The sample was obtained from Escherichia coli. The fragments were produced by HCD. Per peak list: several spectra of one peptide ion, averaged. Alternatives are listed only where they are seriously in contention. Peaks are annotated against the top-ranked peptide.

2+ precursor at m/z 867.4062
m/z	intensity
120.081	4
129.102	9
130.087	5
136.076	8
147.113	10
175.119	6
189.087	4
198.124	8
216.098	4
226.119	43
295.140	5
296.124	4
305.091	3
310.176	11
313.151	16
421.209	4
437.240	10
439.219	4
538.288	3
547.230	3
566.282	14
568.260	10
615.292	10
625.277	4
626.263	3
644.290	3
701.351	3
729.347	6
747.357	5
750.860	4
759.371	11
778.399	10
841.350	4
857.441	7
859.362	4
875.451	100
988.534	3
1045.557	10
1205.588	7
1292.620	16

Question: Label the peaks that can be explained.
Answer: y1-H2O 129.102, y1-NH3 130.087, Imm-Y 136.076, y1 147.113, a2 189.087, internal-PQ-CO 198.124, internal-QS 216.098, internal-PQ 226.119, internal-PQS-H2O 295.140, b3-H2O 296.124, internal-SC[Carbamidomethyl]G 305.091, y2 310.176, internal-PQS 313.151, y3-H2O 421.209, internal-PPIE 437.240, y3 439.219, internal-PPIEE 566.282, y4 568.260, internal-PPIEEY 729.347, y13-NH3++ 750.860, y13++ 759.371, y6 778.399, b8-H2O 841.350, y7-H2O 857.441, b8 859.362, y7 875.451, y8 988.534, y9 1045.557, y10 1205.588, y11 1292.620

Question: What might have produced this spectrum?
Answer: DTPQSC[Carbamidomethyl]GLPPIEEYK (99%)

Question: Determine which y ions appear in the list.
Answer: y1, y2, y3, y4, y6, y7, y8, y9, y10, y11 and y13.

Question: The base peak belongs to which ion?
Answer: The m/z 875.451 peak is y7, meaning the last 7 residues (PPIEEYK), charge 1+.

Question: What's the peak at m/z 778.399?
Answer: The peak at m/z 778.399 is y6: the last 6 residues (PIEEYK), charge 1+.

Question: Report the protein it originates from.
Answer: Glycerol-3-phosphate transporter (glpT, P08194), residues 210 to 224.